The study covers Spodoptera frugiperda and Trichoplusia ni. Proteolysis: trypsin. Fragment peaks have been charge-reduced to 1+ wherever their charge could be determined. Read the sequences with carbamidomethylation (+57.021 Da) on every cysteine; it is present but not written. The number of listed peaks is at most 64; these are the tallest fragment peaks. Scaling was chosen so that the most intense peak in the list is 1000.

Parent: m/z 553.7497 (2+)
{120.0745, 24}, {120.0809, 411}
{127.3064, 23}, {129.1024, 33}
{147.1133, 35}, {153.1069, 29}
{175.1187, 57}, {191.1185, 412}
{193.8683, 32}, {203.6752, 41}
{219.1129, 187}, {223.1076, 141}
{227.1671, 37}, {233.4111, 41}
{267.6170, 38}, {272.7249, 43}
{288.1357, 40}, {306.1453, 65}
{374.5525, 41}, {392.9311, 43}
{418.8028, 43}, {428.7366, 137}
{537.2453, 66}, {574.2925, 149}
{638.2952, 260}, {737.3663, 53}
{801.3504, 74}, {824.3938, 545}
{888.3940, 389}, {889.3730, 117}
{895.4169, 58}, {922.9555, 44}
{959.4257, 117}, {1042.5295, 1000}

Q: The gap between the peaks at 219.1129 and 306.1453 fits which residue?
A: The residue matching the gap of 87.0324 is serine (S), residue mass 87.0320.

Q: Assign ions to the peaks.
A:
175.12  y1+
537.25  y4+
638.30  y5+
801.35  y6+
888.39  y7+
959.43  y8+
219.11  b2+
306.15  b3+
574.29  y5-CH4SO+
824.39  y7-CH4SO+
288.14  b3-H2O+
191.12  a2+
120.08  imm F

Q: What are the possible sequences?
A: FASYTSQM(ox)R (secure, 99%)

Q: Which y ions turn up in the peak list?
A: y1, y4, y5, y6, y7 and y8.

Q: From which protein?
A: TAR DNA-binding protein 43 (LOC118266737, A0A2H1VAS8, Spodoptera frugiperda), residues 153 to 161.

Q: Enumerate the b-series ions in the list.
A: b2 and b3.

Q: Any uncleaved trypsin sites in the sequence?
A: Zero missed sites.